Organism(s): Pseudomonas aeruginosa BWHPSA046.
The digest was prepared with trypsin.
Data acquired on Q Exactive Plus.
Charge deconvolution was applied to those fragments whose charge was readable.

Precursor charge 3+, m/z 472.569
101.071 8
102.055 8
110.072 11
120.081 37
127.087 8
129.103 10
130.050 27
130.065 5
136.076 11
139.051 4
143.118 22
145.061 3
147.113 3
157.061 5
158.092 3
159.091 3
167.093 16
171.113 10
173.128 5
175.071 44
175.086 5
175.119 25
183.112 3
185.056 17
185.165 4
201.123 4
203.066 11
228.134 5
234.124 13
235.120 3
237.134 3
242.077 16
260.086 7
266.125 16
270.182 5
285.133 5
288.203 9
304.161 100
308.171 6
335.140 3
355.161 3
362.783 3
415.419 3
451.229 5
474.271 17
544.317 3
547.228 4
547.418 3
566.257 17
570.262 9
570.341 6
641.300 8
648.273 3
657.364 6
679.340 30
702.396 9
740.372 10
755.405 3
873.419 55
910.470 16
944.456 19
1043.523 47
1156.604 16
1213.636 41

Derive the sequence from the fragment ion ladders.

The uncharged mass of the precursor at m/z 472.569 (3+) is 1414.685 Da.

The y ladder begins at 19.018 (water plus a proton) and is read from the C-terminus:
y1 175.119: +156.101 = R
y2 304.161: +129.042 = E
y4 566.257: +262.096 = possibly D + F, or M + M (order not shown)
y5 679.340: +113.083 = L/I
y6 873.419: +194.079 = H(+57.02)
y7 944.456: +71.037 = A
y8 1043.523: +99.067 = V
y9 1156.604: +113.081 = L/I
y10 1213.636: +57.032 = G
From the final y ion to the whole peptide (MH+): 202.06 = possibly D + S (order not shown)

b ions: N-terminus first, starting mass one proton (1.007):
b2 203.066: +202.059 = possibly A + M, or D + S (order not shown)
b3 260.086: +57.020 = G

Combined: (202.059 Da)GLVAH(cam)L(262.096 Da)ER. These steps give only the mass of each gap. I and L are not distinguished.

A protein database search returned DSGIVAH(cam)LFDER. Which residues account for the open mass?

202.059 = DS (calculated 202.059)
262.096 = FD (calculated 262.095)
Whole peptide: calculated 1414.684 Da, measured 1414.685.

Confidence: very likely
Annotated peaks: 102.055 (immonium E), 110.072 (immonium H), 120.081 (immonium F), 143.118 (internal GI-CO), 145.061 (internal SG), 158.092 (y1-NH3), 171.113 (internal GI), 175.071 (a2), 175.119 (y1), 185.056 (b2-H2O), 203.066 (b2), 242.077 (b3-H2O), 260.086 (b3), 266.125 (internal AH(cam)), 270.182 (internal GIV), 304.161 (y2), 308.171 (internal H(cam)L), 355.161 (b4-H2O), 566.257 (y4), 570.262 (internal H(cam)LFD), 679.340 (y5), 873.419 (y6), 944.456 (y7), 1043.523 (y8), 1156.604 (y9), 1213.636 (y10)